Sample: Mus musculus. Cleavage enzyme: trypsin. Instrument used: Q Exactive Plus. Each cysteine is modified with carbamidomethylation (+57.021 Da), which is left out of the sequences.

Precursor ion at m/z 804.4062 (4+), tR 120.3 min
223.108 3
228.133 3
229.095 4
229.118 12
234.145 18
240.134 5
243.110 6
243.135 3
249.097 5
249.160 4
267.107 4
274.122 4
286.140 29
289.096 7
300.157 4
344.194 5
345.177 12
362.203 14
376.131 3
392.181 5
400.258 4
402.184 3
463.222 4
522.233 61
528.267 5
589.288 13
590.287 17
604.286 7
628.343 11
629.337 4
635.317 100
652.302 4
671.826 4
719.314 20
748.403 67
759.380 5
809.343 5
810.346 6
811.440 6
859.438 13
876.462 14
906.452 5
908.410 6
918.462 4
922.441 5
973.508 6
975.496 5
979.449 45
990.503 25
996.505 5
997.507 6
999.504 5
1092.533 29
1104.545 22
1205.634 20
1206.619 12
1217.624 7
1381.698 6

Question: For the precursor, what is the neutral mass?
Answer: Take the m/z, subtract 1.00728, multiply what remains by 4, and you get 3213.596 Da.

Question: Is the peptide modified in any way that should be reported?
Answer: No, none.

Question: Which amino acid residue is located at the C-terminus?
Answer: K, lysine.

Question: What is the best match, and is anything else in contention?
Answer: {"VADLEHENALLKDEKEYLNNQILCQSK": 0.99}

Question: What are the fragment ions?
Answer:
y2 +SK: 234.145
y3 +Q: 362.203
y4 +C: 522.233
y5 +L: 635.317
y6 +I: 748.403
y7 +Q: 876.462
y8 +N: 990.503
y9 +N: 1104.545
y10 +L: 1217.624
b3 +VAD: 286.140
b5 +LE: 528.267
b8 +HEN: 908.410
b9 +A: 979.449
b10 +L: 1092.533
b17++: 999.504
y3-H2O: 344.194
y3-NH3: 345.177
y7-NH3: 859.438
y16-H2O++: 996.505
internal LN: 228.133
internal NN: 229.095
internal DL: 229.118
internal NQ: 243.110
internal LE: 243.135
internal EH-H2O: 249.097
internal EH: 267.107
internal LC: 274.122
internal CQ: 289.096
internal ADL: 300.157
internal CQS: 376.131